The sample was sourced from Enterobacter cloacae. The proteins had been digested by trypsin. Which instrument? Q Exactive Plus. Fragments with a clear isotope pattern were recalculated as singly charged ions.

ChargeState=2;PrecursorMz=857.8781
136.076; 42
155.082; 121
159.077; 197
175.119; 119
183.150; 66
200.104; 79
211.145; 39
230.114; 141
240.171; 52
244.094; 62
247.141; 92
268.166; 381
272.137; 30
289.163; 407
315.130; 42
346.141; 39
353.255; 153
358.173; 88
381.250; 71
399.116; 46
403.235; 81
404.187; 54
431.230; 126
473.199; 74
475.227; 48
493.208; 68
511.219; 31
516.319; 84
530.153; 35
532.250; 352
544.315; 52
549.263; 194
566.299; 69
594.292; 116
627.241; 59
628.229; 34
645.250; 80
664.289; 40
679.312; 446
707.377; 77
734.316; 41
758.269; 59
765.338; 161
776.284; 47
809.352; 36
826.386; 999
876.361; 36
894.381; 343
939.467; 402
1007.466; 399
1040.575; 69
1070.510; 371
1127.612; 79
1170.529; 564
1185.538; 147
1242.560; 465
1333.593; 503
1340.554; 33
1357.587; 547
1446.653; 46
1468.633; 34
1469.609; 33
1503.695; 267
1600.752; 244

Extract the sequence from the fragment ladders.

Precursor m/z 857.8781, charge 2+, neutral mass 1713.742 Da.

The y ions, taken from the C-terminus, build up from water plus a proton (19.018):
y1 175.119: +156.101 = R
y2 289.163: +114.044 = N
y3 404.187: +115.024 = D
y4 475.227: +71.040 = A
y5 532.250: +57.023 = G
y6 679.312: +147.062 = F
y7 826.386: +147.074 = F
y8 939.467: +113.081 = L/I
y9 1070.510: +131.043 = M
y10 1185.538: +115.028 = D
y11 1242.560: +57.022 = G
y12 1357.587: +115.027 = D
From the end of the y ladder to the whole peptide (MH+): 357.16 = residues not identified by this step

Reading the b ions from the N-terminus, with a proton (1.007) as the start:
b2 159.077: +158.070 = a gap (could be A + S, or G + T, in either order)
b3 230.114: +71.037 = A
b4 358.173: +128.059 = Q
b5 473.199: +115.026 = D
b7 645.250: +172.051 = a gap (could be D + G, in either order)
b8 776.284: +131.034 = M

Combined: [158.070]AQDGDMLFFGADNR. These steps give only the mass of each gap. L = Leu or Ile.

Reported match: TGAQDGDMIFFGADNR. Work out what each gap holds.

The gap of 158.070 is TG, calculated 158.069.
Whole peptide: calculated 1713.742 Da, measured 1713.742.

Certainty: 0.99
What each peak is:
* 159.077 = b2
* 175.119 = y1
* 200.104 = int. AQ
* 230.114 = b3
* 244.094 = int. QD
* 272.137 = y2-NH3
* 289.163 = y2
* 315.130 = int. AQD
* 358.173 = b4
* 404.187 = y3
* 473.199 = b5
* 475.227 = y4
* 532.250 = y5
* 627.241 = b7-H2O
* 645.250 = b7
* 679.312 = y6
* 734.316 = y13-H2O^2
* 776.284 = b8
* 809.352 = y7-NH3
* 826.386 = y7
* 939.467 = y8
* 1070.510 = y9
* 1185.538 = y10
* 1242.560 = y11
* 1340.554 = y12-NH3
* 1357.587 = y12